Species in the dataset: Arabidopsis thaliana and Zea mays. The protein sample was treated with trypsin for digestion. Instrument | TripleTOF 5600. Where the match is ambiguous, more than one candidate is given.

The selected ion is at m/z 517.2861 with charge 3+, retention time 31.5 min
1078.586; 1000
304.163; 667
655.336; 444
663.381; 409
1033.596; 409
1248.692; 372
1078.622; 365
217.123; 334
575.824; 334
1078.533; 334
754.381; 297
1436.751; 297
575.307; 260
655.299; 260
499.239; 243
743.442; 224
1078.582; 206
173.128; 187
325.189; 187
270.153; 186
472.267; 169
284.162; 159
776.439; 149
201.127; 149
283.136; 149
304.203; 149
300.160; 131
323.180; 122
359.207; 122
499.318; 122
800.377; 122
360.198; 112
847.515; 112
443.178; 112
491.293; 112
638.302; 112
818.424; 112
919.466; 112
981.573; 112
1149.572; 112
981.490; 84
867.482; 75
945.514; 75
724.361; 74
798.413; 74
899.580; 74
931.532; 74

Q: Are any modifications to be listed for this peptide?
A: No, none.

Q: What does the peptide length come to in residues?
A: Its length is 14 residues.

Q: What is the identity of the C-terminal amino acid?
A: Arginine, i.e. R.

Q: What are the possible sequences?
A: ISTVAPNLVHVDER
Chance of being right: 0.99
Other possibilities: none

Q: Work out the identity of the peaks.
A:
a2: 173.128
b2: 201.127
APN internal: 283.136
b3-H2O: 284.162
y2: 304.163
PNL internal: 325.189
b5: 472.267
y10^2: 575.307
y5-NH3: 638.302
y5: 655.299
y6: 754.381
y7: 867.482
y8: 981.490
y9: 1078.582
y10: 1149.572
y11: 1248.692
y13: 1436.751

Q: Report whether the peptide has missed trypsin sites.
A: None were missed.